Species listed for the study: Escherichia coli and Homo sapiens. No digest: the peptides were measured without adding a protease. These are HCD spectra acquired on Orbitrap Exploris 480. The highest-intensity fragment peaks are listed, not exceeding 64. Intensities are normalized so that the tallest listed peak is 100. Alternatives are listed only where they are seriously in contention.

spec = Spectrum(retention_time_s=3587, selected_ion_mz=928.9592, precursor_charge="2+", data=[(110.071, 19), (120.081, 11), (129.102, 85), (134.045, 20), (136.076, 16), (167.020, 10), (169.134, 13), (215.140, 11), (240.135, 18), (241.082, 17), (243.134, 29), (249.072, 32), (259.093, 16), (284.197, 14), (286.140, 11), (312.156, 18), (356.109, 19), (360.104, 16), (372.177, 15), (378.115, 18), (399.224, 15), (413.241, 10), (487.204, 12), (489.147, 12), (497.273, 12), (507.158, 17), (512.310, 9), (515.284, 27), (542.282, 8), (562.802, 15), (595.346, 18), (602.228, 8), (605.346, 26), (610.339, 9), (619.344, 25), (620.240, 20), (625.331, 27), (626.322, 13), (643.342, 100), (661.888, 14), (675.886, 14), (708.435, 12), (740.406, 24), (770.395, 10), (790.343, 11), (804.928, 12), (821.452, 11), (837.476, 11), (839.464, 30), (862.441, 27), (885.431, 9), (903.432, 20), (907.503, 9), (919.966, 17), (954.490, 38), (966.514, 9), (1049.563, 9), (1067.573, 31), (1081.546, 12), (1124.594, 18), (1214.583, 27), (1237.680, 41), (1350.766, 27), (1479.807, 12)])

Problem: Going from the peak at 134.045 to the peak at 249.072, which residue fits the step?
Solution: The match is aspartate (D): gap 115.027, residue mass 115.027.

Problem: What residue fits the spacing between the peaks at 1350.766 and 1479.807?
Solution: The observed gap, 129.041, agrees with the residue mass of glutamate (E), 129.043.

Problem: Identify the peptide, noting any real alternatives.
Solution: (+42.01)-SEKKQPVDLGLLEEDD (confidence 99%)

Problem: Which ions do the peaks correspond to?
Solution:
134.05 y1
215.14 internal LE-CO
241.08 b2-H2O
243.13 internal LE
249.07 y2
259.09 b2
284.20 internal LGL
286.14 internal DLG
312.16 internal PVD
360.10 y3-H2O
372.18 internal LEE
378.12 y3
399.22 internal DLGL
413.24 internal GLLE
487.20 internal LEED
489.15 y4-H2O
497.27 b4-H2O
507.16 y4
515.28 b4
562.80 b10++
595.35 internal PVDLGL
602.23 y5-H2O
610.34 b11-H2O++
619.34 b11++
620.24 y5
625.33 b5-H2O
643.34 b5
675.89 b12++
790.34 y7
804.93 b14++
821.45 b7-H2O
839.46 b7
862.44 b15++
903.43 y8
954.49 b8
1049.56 b9-H2O
1067.57 b9
1124.59 b10
1214.58 y11
1237.68 b11
1350.77 b12
1479.81 b13

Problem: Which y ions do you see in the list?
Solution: y1, y2, y3, y4, y5, y7, y8 and y11.

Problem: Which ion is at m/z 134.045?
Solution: Peak at m/z 134.045, assigned y1: the last residue (D), charge 1+.

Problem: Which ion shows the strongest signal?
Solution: The identity of the m/z 643.342 peak is b5: the first 5 residues (SEKKQ), charge 1+.

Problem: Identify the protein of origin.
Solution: 26S proteasome complex subunit SEM1 (SEM1, P60896, Homo sapiens), residues 2 to 17.